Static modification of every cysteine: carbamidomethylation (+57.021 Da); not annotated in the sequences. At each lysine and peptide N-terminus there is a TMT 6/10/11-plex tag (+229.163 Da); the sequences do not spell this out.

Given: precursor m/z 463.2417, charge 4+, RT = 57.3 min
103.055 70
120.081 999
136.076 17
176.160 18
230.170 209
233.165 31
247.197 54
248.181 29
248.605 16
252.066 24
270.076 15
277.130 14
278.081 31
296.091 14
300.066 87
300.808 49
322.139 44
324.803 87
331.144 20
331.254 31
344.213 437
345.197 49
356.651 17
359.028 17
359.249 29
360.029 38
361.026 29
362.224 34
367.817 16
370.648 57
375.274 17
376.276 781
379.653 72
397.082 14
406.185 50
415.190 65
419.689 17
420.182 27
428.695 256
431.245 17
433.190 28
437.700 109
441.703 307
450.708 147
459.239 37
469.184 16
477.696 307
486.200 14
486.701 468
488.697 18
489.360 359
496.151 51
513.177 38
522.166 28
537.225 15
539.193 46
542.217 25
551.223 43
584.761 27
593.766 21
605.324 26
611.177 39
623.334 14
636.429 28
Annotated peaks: imm. F (120.081); whole tag (230.170); b1 (345.197); y1-NH3 (359.249); y1 (376.276); a2 (431.245); b2 (459.239); y2 (489.360); y3 (636.429)
Best hit: DNFNVDEIFLK + a calcium ion in place of two protons (+37.947 Da) (site open)
Assignment confidence: strong
Species: Mus musculus

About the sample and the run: Origin (species): Mus musculus. Experimental condition: strain: C57BL/6 background; material: tibialis anterior muscle; health: mixed: healthy and Duchenne muscular dystrophy models; time: 80 weeks of age; multiplexed genotypes: wild type, mdx, mdx52 (3 mice each); fraction: IEF fraction 17. The peptides come from proteins digested with trypsin. Mass spectrometer Q Exactive, fragmentation HCD.